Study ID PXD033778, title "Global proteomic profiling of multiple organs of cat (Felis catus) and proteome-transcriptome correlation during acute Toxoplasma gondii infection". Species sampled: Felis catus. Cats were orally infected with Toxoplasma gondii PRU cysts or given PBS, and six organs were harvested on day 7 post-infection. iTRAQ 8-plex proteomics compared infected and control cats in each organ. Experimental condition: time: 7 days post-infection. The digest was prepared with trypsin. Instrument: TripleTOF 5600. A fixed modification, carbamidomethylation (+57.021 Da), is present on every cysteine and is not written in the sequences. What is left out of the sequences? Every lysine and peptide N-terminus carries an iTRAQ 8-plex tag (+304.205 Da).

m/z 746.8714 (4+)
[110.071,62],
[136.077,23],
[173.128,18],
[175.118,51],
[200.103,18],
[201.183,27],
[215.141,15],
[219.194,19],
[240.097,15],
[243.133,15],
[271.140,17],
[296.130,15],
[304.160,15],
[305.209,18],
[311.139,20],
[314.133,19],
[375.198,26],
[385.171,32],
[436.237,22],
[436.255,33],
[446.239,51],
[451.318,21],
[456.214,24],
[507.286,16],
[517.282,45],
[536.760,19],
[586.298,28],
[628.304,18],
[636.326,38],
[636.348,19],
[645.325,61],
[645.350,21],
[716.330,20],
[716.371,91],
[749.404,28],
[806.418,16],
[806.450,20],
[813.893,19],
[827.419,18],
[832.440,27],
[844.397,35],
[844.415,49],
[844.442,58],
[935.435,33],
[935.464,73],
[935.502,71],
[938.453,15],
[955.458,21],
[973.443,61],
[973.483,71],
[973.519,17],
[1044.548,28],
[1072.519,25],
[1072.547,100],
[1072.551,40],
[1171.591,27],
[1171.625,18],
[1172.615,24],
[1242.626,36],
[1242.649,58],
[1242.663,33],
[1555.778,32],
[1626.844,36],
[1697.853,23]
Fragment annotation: 175.118: y(1) +R | 304.160: y(2) +E | 375.198: y(3) +A | 446.239: y(4) +A | 517.282: y(5) +A | 645.325: y(6) +Q | 716.371: y(7) +A | 844.415: y(8) +Q | 973.483: y(9) +E | 436.255: b(1) +M | 507.286: b(2) +A | 636.326: b(3) +E | 749.404: b(4) +I | 806.450: b(5) +G | 935.464: b(6) +E | 1072.547: b(7) +H | 1171.625: b(8) +V | 586.298: b(8)^2 | 1242.649: b(9) +A | 1555.778: b(12) +PSE | 813.893: b(13)^2 +A | 1697.853: b(14) +A | 628.304: y(6)-NH3 | 955.458: y(9)-H2O | 1044.548: a(7) | 200.103: internal QA | 215.141: internal EI-CO | 243.133: internal EI | 271.140: internal AQA | 314.133: internal PSE | 385.171: internal APSE | 110.071: imm. H
Ranked matches:
#1 MAEIGEHVAPSEAANSLEQAQAAAER (99%)
Modified residues: only the fixed ones | Chemical formula: C117[13C]7H202N37[15N]O45S | Calculated mass: 2983.4612 Da | Precursor mass error: -1.6 ppm | Explained intensity: 58% | Bond coverage: 21 of 25 | Source protein: Dihydroorotase (CAD, A0ABI7X9Q7) | Residues: 522-547 | Measured neutral mass: 2983.456 Da